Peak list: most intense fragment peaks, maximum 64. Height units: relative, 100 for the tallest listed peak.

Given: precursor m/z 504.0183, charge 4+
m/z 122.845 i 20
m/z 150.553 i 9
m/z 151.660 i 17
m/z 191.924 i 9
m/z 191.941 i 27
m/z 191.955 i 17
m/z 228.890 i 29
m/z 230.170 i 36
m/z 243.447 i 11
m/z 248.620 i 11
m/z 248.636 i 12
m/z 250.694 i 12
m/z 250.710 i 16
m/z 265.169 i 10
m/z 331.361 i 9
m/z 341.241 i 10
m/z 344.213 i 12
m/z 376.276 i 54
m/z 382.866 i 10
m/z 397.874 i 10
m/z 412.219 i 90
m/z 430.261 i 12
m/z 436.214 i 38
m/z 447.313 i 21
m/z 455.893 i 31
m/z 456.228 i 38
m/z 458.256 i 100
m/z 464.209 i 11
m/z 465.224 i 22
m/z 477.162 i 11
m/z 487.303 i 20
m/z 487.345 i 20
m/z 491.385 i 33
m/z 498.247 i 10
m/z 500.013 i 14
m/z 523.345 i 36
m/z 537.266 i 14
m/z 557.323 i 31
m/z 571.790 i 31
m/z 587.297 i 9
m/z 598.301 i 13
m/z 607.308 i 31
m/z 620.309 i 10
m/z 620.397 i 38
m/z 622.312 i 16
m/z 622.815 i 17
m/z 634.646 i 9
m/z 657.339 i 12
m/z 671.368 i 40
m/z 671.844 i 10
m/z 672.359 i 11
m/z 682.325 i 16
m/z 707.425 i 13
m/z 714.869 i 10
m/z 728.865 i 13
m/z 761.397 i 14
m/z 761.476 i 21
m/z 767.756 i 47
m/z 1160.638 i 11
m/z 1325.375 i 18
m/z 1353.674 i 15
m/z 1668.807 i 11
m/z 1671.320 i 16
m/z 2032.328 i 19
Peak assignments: 376.276 [y1 +K[TMT6plex]]; 523.345 [y2 +F]; 620.397 [y3 +P]; 707.425 [y4 +S]; 537.266 [y7++ +VND[Cation:Ca]]; 622.312 [y9++ +AV]; 671.844 [y10++ +V]; 728.865 [y11++ +N]; 344.213 [b2 +[TMT6plex]-GG]; 458.256 [b3 +N]; 557.323 [b4 +V]; 671.368 [b5 +N]; 430.261 [a3]; 230.170 [intact tag]; 622.815 [y9++ iso1]
Candidate peptides:
1. [TMT6plex]-GGNVNVAVVNDSPFK[TMT6plex] plus a calcium ion in place of two protons (+37.947 Da), site not determined | 0.90

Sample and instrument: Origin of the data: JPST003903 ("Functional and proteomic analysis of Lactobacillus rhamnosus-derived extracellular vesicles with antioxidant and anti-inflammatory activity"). The biological material was derived from Lacticaseibacillus rhamnosus. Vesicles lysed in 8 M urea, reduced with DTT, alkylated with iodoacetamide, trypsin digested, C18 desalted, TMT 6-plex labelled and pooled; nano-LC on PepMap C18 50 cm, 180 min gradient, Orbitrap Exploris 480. The sample: strain: BS-Pro-8 (KCTC 15876BP); material: bacterial vesicles (extracellular vesicles and cell-derived vesicles, pooled); method: TMT 6-plex, nano-LC C18, Orbitrap Exploris 480; tmt channels: extracellular vesicles and cell-derived vesicles. The protease used was trypsin. Which fragmentation method? HCD.